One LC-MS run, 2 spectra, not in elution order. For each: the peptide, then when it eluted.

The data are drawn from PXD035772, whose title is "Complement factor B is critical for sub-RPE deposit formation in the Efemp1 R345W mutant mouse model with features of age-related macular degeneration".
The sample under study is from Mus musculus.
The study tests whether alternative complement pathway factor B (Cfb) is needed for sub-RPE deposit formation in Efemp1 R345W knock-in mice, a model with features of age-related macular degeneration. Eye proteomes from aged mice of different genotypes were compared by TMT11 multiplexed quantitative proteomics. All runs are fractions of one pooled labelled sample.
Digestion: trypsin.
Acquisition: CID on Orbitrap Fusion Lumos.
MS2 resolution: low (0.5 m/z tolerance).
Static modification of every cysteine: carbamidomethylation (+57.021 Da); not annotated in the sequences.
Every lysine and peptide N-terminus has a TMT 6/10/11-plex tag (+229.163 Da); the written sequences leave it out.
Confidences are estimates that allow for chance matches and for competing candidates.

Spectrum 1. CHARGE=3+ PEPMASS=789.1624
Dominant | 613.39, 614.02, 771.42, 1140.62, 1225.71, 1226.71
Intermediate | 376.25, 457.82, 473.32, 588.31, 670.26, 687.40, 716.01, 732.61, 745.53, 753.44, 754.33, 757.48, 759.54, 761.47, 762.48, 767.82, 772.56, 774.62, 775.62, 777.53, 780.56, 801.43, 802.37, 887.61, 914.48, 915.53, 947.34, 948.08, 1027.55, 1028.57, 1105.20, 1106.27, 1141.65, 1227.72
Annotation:
- 376.25: y1
- 457.82: b7^2
- 473.32: y2
- 588.31: b4
- 613.39: y7^2
- 670.26: y8^2 or y14^3
- 687.40: b5
- 759.54: b13-H2O^2
- 801.43: b6
- 802.37: b6 M+1
- 887.61: y4
- 914.48: b7
- 947.34: b14^2
- 1027.55: b8
- 1028.57: b8 M+1
- 1140.62: b9
- 1141.65: b9 M+1
- 1225.71: y7
- 1226.71: y7 M+1
Top candidate: AGETVNLLIPIQGKPK 99%
tR = 174.9 min

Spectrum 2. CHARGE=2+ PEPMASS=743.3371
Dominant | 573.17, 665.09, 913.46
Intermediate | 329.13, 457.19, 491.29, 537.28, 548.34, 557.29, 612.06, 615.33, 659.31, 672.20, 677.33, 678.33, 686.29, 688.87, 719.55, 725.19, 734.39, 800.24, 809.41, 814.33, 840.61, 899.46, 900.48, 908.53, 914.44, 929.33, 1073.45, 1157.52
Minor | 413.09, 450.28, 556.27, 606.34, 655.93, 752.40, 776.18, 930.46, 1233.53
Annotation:
- 413.09: y3
- 557.29: b3
- 573.17: y4
- 672.20: y5
- 686.29: b4
- 734.39: precursor-H2O^2
- 800.24: y6
- 814.33: b5
- 913.46: b6
- 914.44: b6 M+1
- 929.33: y7
- 930.46: y7 M+1
- 1073.45: b7
- 1233.53: b8
Top candidate: NNVEQVCCSF 99%
tR = 105.1 min